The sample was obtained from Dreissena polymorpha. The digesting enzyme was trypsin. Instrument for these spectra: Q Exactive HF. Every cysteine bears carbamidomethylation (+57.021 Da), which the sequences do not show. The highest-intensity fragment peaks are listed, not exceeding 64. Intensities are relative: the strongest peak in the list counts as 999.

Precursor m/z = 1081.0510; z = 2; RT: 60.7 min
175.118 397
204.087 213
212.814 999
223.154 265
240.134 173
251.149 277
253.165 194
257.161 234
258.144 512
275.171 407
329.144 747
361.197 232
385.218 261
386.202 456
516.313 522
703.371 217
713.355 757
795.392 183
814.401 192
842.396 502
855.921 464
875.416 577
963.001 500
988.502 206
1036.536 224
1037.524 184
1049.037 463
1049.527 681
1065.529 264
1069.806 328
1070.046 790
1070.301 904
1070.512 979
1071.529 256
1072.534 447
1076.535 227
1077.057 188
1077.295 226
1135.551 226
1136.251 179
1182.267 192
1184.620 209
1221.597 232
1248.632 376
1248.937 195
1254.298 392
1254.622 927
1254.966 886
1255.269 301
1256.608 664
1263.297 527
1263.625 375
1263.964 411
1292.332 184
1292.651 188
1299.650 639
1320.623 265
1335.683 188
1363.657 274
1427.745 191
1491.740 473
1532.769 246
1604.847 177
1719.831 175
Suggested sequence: VNDVEIKDIM(ox)IGDEASQLR
Posterior probability: 90%
Modifications: oxidation on M10
Molecular formula: C90H153N25O34S
Error: +6.6 ppm
Bonds covered: 10 of 18
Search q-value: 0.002
Source protein: Actin-related protein 2 (DPMN_071390, A0A9D3Z2V3)
Ions assigned:
y1 175.118
y6 703.371
y8 875.416
y9 988.502
y10 1135.551
y11 1248.632
y12 1363.657
y13 1491.740
y14 1604.847
b3 329.144
y11-CH4SO 1184.620
y12-CH4SO 1299.650
y13-CH4SO 1427.745
parent-CH4SO²⁺ 1049.037
parent-NH3²⁺ 1072.534